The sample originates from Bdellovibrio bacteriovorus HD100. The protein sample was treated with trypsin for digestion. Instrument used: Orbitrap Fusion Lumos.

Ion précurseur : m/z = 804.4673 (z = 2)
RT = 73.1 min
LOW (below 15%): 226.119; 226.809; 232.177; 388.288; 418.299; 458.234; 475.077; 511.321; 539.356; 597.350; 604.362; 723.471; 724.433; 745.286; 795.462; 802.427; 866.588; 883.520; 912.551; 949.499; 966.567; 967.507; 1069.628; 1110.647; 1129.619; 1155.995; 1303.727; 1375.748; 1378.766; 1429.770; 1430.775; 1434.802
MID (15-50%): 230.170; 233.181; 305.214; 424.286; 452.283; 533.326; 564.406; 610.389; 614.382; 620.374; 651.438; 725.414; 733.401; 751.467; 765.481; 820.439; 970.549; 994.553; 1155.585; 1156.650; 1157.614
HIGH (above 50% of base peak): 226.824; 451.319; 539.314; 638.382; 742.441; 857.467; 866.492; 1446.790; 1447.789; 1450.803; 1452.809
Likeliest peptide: [TMTpro]-FSVIDQYK[TMTpro] - secure
Modified residues: a TMTpro tag on the N-terminus and a TMTpro tag on K8
Chemical formula: C63[13C]14H120N12[15N]4O20
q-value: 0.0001
Species: Bdellovibrio bacteriovorus
Neutral mass: 1606.920 Da
Fragment matches: 451.319 is y1, 614.382 is y2, 742.441 is y3, 857.467 is y4, 970.549 is y5, 1069.628 is y6, 1156.650 is y7, 452.283 is b1, 539.314 is b2, 638.382 is b3, 751.467 is b4, 866.492 is b5, 994.553 is b6, 1157.614 is b7, 597.350 is y2-NH3, 724.433 is y3-H2O, 725.414 is y3-NH3, 620.374 is b3-H2O, 424.286 is a1, 511.321 is a2, 610.389 is a3, 723.471 is a4, 1129.619 is a7, 795.462 is precursor-H2O(2+), 305.214 is whole tag